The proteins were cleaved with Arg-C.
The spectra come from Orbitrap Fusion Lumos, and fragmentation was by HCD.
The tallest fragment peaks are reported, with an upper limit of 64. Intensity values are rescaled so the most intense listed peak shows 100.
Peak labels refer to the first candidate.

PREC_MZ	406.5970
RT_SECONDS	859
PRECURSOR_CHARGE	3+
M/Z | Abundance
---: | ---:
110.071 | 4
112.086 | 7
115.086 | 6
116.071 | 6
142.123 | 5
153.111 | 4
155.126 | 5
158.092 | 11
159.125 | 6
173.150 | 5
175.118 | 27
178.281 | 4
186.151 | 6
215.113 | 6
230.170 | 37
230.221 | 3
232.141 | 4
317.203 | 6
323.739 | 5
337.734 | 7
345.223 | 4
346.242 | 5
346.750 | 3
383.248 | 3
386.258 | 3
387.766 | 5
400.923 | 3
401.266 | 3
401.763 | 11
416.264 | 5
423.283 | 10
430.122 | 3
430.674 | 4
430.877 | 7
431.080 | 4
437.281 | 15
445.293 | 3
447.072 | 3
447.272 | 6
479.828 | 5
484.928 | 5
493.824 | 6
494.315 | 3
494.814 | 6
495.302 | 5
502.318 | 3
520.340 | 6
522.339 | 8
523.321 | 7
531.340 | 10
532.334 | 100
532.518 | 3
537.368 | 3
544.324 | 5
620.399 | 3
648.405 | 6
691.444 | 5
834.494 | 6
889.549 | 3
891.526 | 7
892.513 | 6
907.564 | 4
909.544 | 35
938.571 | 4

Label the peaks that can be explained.
y1 = 175.12; y2 = 232.14; y3 = 345.22; y4 = 416.26; y5 = 544.32; b1 = 317.20; b2^2 = 337.73; b3^2 = 401.76; b4^2 = 437.28; b5^2 = 493.82; b6^2 = 522.34; y1-17 = 158.09; y2-17 = 215.11; p-17^3 = 400.92; imm(R-17) = 112.09; whole tag = 230.17

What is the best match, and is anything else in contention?
(tmt)-SK(tmt)QALGR
Confidence in the match: 99%